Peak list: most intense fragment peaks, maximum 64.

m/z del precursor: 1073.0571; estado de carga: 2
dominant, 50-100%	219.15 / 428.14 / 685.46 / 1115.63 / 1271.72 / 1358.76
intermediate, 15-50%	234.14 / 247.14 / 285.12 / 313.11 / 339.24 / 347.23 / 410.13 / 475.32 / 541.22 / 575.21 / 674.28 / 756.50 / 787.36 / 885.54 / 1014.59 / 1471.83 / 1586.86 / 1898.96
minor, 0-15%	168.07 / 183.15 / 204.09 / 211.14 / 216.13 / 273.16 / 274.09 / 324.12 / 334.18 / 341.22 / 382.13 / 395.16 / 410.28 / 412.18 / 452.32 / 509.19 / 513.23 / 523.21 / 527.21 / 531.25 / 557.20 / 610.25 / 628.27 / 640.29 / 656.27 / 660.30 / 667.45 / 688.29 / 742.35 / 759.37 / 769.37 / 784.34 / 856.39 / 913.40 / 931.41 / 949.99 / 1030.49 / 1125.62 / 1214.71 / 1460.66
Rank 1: VFSN[-17.0265]GADLSGVTEEAPLKLSK (confidence 70%)
Measured neutral mass: 2144.100 Da
Labelled peaks: 685.46 [y6], 1358.76 [y13], 1115.63 [y10], 1271.72 [y12], 219.15 [a2], 234.14 [y2], 339.24 [int. PLK], 674.28 [b7], 756.50 [y7], 347.23 [y3], 247.14 [b2], 475.32 [y4], 1471.83 [y14], 313.11 [int. SN[-17.0265]GA], 885.54 [y8], 1898.96 [y19], 1014.59 [y9], 1586.86 [y15], 787.36 [b8], 1214.71 [y11], 931.41 [b10], 656.27 [b7-H2O], 452.32 [int. PLKL], 1030.49 [b11], 759.37 [a8], 667.45 [y6-H2O], 949.99 [y19 2+], 211.14 [int. PL], 856.39 [b9-H2O], 410.28 [int. APLK], 913.40 [b10-H2O], 183.15 [int. PL-CO], 334.18 [b3], 216.13 [y2-H2O], 1460.66 [b15]

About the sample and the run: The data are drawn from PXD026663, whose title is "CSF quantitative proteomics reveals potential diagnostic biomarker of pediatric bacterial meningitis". The sample under study is from Homo sapiens. The sample: material: cerebrospinal fluid. Digestion: trypsin. Measurements were performed with Q Exactive as the instrument. The peak lists were processed by MaxQuant, which moves fragments of known charge to their 1+ m/z.